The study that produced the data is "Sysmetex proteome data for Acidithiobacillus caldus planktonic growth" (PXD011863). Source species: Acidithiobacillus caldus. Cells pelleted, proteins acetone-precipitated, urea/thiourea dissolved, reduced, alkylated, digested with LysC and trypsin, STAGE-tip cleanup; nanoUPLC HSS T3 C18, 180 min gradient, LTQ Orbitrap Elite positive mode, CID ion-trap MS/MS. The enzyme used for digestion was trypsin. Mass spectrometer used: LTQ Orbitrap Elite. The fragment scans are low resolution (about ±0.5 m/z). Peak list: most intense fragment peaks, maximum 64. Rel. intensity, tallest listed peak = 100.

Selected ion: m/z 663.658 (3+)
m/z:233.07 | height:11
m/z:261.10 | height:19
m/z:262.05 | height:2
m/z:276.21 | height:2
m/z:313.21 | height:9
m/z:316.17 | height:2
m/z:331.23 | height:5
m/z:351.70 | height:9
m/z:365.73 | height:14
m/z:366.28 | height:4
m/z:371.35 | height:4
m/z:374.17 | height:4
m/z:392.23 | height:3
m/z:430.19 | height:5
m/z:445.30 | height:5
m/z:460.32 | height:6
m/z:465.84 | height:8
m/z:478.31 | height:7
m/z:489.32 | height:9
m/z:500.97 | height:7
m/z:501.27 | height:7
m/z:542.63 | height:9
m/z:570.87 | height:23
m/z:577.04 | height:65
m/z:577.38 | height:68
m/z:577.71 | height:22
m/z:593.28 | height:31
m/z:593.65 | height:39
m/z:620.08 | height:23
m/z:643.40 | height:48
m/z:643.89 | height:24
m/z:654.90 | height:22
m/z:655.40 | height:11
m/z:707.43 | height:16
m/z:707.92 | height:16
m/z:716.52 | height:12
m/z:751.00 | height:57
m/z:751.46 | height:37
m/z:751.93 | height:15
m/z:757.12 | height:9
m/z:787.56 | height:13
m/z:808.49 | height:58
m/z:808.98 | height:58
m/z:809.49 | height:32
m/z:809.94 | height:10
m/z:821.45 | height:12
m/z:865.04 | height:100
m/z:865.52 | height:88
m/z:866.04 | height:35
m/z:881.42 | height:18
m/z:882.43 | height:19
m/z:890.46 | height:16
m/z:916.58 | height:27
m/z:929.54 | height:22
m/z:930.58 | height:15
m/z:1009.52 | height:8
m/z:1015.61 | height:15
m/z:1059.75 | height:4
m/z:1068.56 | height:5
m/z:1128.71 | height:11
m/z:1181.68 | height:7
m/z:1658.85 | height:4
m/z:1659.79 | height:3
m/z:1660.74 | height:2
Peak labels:
m/z 233.07: a2
m/z 261.10: b2
m/z 313.21: y2-H2O
m/z 331.23: y2
m/z 351.70: y5++
m/z 374.17: b3
m/z 460.32: y3
m/z 465.84: b8++ or y7++
m/z 489.32: b4
m/z 500.97: y12+++
m/z 577.38: y14+++
m/z 620.08: y15+++
m/z 643.40: y10++
m/z 707.43: y11++
m/z 751.00: y12++
m/z 808.49: y13++
m/z 865.04: y14++
m/z 929.54: y15++
m/z 1658.85: b14
m/z 1659.79: b14 iso1
Rank 1: MEIDSKPEELDELERR (confident)
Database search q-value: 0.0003
Protein: Chaperone protein ClpB (clpB, A0A1E7YLA4)
Position in protein: 403-418
Precursor neutral mass: 1987.952 Da